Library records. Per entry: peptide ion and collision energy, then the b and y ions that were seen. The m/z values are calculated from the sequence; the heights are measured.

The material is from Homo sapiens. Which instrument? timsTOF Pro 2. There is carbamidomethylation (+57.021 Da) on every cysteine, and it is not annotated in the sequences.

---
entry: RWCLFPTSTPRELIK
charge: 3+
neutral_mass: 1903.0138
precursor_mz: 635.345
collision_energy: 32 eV
mzs: [308.65, 343.19, 373.28, 378.24, 382.19, 428.77, 472.28, 481.24, 503.22, 522.81, 571.33, 616.30, 644.87, 755.48, 763.37, 766.38, 822.92, 856.53, 860.42, 874.46, 879.46, 943.56, 961.47, 1044.60, 1048.50, 1141.66, 1149.55, 1246.60, 1288.73]
intensities: [0.32, 0.23, 0.45, 0.44, 0.45, 0.36, 0.33, 0.19, 0.54, 0.33, 0.78, 1.00, 0.32, 0.34, 0.66, 0.45, 0.47, 0.16, 0.19, 0.38, 0.35, 0.50, 0.16, 0.03, 0.33, 0.24, 0.17, 0.08, 0.25]
assignment: ["b_4^2+", "b_2", "y_3", "y_6^2+", "b_5^2+", "y_7^2+", "y_8^2+", "b_7^2+", "b_3", "y_9^2+", "y_10^2+", "b_4", "y_11^2+", "y_6", "b_5", "b_12^2+", "b_13^2+", "y_7", "b_6", "y_14^2+", "b_14^2+", "y_8", "b_7", "y_9", "b_8", "y_10", "b_9", "b_10", "y_11"]

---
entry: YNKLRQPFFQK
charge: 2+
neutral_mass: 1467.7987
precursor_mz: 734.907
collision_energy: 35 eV
mzs: [275.17, 422.24, 666.36, 803.45, 1047.57, 1063.60, 1194.64]
intensities: [0.99, 1.00, 0.52, 0.80, 0.51, 0.37, 0.55]
assignment: ["y_2", "y_3", "y_5", "b_6", "b_8", "y_8", "b_9"]

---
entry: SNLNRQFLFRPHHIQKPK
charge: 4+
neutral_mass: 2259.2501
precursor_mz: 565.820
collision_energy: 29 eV
mzs: [315.17, 357.19, 372.26, 375.73, 500.32, 585.31, 613.40, 644.38, 700.92, 713.37, 755.90, 774.45, 824.43, 860.44, 945.01, 1120.59]
intensities: [0.15, 1.00, 0.51, 0.41, 0.69, 0.31, 0.61, 0.60, 0.94, 0.38, 0.28, 0.60, 0.56, 0.53, 0.59, 0.32]
assignment: ["b_3", "b_6^2+", "y_3", "y_6^2+", "y_4", "b_5", "y_5", "y_10^2+", "y_11^2+", "b_6", "b_12^2+", "y_12^2+", "b_13^2+", "b_7", "b_15^2+", "b_9"]

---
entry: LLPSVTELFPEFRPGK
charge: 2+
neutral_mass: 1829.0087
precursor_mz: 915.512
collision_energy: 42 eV
mzs: [301.19, 457.29, 510.33, 604.36, 611.38, 733.40, 740.42, 830.45, 853.50, 977.52, 1000.57, 1090.60, 1219.65, 1320.69, 1529.84, 1603.85]
intensities: [0.41, 0.18, 0.31, 0.28, 0.21, 0.45, 0.29, 1.00, 0.41, 0.04, 0.35, 0.21, 0.28, 0.27, 0.21, 0.22]
assignment: ["y_3", "y_4", "b_5", "y_5", "b_6", "y_6", "b_7", "y_7", "b_8", "y_8", "b_9", "y_9", "y_10", "y_11", "b_13", "y_14"]

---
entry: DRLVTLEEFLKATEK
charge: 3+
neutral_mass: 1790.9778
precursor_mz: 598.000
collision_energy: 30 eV
mzs: [448.24, 483.27, 484.29, 552.29, 585.34, 689.42, 698.42, 758.92, 827.46, 836.49, 956.50, 965.53, 1094.57, 1103.57, 1216.66]
intensities: [0.65, 0.22, 0.80, 0.42, 1.00, 0.18, 0.16, 0.97, 0.63, 0.86, 0.82, 0.06, 0.42, 0.52, 0.17]
assignment: ["y_4", "y_8^2+", "b_4", "b_9^2+", "b_5", "y_6", "b_6", "b_13^2+", "b_7", "y_7", "b_8", "y_8", "y_9", "b_9", "b_10"]